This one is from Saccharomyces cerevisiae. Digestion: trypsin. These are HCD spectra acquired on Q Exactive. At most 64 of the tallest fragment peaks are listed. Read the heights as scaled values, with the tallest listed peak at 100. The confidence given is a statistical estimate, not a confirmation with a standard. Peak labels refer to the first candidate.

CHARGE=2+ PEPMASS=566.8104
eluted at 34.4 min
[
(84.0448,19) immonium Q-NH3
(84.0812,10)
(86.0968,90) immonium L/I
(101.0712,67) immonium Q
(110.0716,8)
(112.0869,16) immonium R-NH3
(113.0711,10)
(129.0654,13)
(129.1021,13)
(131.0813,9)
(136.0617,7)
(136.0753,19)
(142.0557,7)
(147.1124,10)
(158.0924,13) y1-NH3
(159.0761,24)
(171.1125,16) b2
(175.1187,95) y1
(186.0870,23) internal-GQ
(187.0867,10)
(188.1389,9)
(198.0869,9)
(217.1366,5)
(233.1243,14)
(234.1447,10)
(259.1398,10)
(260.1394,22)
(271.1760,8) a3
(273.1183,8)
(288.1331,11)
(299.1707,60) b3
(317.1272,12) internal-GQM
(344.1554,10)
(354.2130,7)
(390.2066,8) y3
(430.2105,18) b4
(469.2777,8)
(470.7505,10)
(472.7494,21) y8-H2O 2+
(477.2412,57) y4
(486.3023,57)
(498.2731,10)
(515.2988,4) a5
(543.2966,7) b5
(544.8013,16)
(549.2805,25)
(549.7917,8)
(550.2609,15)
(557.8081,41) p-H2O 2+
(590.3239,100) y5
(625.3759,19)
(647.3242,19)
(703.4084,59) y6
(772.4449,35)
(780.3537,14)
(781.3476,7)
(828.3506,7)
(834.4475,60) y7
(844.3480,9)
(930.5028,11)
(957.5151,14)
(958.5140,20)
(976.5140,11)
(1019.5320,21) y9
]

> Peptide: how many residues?
10 residues.

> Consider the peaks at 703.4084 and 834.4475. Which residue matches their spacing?
Observed 131.0391, residue mass 131.0405, matched to methionine (M).

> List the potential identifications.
{"LGQMIISQSR": 0.99}